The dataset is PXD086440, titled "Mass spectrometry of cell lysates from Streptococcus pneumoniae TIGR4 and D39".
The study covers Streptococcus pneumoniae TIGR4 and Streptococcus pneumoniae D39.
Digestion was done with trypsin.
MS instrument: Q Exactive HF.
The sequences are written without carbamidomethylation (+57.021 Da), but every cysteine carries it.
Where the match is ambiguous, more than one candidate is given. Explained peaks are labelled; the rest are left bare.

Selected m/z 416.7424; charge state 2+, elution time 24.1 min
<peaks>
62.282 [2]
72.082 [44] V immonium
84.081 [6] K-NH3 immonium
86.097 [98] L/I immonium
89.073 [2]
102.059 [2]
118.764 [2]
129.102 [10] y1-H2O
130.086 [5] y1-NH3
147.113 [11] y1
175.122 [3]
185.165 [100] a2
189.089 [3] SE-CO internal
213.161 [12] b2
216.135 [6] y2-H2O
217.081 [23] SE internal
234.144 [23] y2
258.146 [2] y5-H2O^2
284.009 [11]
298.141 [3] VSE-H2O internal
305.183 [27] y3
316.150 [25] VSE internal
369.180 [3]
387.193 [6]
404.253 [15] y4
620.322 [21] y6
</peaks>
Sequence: LVSEVASK
Estimated confidence: 0.99
Mods: none
Formula: C36H65N9O13
Theoretical neutral mass: 831.4702 Da
Error: +0.1 ppm
From protein: Chaperonin GroEL (groEL, Q04IQ3)
Residues: 72-79
Organism: Streptococcus pneumoniae
Order not shown by the fragments: L1-V2, S3-E4